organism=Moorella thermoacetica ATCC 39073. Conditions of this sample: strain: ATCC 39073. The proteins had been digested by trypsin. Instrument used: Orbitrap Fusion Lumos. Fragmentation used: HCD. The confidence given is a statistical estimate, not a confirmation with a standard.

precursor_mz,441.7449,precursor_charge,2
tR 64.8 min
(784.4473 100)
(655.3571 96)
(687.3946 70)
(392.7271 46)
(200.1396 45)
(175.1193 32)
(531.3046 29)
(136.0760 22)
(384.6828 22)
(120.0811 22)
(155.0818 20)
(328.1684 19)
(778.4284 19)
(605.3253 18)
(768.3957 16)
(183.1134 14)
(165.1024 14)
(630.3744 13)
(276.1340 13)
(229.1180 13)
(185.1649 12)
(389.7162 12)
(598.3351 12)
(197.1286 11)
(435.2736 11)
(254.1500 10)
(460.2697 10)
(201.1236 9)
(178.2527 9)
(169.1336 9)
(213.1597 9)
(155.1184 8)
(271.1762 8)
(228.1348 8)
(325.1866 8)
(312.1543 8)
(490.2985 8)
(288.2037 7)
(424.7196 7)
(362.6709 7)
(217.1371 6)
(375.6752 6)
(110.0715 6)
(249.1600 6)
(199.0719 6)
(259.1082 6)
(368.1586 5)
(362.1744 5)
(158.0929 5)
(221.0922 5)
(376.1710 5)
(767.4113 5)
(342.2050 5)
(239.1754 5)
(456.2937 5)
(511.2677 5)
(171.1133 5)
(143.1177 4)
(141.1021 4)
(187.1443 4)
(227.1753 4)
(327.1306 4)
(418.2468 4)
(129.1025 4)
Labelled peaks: 175.1193 y(1), 288.2037 y(2), 435.2736 y(3), 598.3351 y(4), 655.3571 y(5), 228.1348 b(2), 158.0929 y(1)-NH3, 271.1762 y(2)-NH3, 418.2468 y(3)-NH3, 200.1396 a(2), 368.1586 internal-GYF, 120.0811 immonium F, 136.0760 immonium Y
Peptide: NLGYFLR
Confidence: 0.99
Elemental formula: C42H63N11O10 | Calculated monoisotopic mass: 881.4759 Da | Precursor mass error: -0.8 ppm | Cleavages seen: 5 of 6 | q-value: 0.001 | Protein's organism: Moorella thermoacetica | Precursor neutral mass: 881.475 Da